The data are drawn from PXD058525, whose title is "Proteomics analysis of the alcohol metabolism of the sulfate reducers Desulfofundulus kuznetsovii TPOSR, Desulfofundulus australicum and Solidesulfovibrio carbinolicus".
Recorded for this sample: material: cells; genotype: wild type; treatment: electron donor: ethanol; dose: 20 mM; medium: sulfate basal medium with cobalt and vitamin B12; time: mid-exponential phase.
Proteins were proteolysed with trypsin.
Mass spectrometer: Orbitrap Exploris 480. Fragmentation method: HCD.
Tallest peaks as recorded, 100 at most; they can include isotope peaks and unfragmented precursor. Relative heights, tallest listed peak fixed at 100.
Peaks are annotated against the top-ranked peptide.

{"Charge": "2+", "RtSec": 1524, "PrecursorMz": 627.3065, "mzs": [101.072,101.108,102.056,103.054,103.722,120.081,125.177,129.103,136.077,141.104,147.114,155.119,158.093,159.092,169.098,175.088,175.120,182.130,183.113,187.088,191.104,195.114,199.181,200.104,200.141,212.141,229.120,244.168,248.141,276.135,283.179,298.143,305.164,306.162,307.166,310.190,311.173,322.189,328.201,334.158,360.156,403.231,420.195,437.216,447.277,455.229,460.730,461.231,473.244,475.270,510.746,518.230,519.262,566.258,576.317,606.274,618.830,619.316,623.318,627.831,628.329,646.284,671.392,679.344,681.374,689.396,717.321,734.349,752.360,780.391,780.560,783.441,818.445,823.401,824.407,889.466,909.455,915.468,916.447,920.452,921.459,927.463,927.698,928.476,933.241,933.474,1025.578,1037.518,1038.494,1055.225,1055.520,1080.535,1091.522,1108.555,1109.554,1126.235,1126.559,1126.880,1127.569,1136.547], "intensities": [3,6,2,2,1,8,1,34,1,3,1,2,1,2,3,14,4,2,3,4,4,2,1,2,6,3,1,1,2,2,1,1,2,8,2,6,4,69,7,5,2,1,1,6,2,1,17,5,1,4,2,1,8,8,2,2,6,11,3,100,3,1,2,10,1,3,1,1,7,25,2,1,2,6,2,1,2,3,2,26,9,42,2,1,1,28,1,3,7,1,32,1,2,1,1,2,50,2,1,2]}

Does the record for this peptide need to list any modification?
Nope.

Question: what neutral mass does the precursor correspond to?
Taking the proton mass 1.00728 off the m/z and then multiplying by 2 gives 1252.598 Da.

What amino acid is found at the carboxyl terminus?
Lysine, K.

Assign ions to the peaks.
147.114 y1 +K | 403.231 y4 +QAG | 623.318 y6 +GY | 752.360 y7 +E | 823.401 y8 +A | 920.452 y9 +P | 460.730 y9²⁺ | 334.158 b2 +FW | 129.103 y1-H2O | 734.349 y7-H2O | 306.162 a2 | 101.072 Imm-Q | 101.108 Imm-K | 102.056 Imm-E | 120.081 Imm-F | 136.077 Imm-Y | 159.092 Imm-W | 307.166 a2 13C | 461.231 y9²⁺ 13C | 824.407 y8 13C | 921.459 y9 13C

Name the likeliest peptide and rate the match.
1. FWPAEGYQAGK (confidence 0.99)
Further peaks fit a co-eluting peptide: KAQFTLEDFR, charge 2, m/z 627.83; its peaks: 175.120 y1 | 200.141 b2 | 322.189 y2 | 328.201 b3 | 437.216 y3 | 475.270 b4 | 566.258 y4 | 576.317 b5 | 679.344 y5 | 780.391 y6 | 818.445 b7 | 927.463 y7 | 933.474 b8 | 1055.520 y8 | 1126.559 y9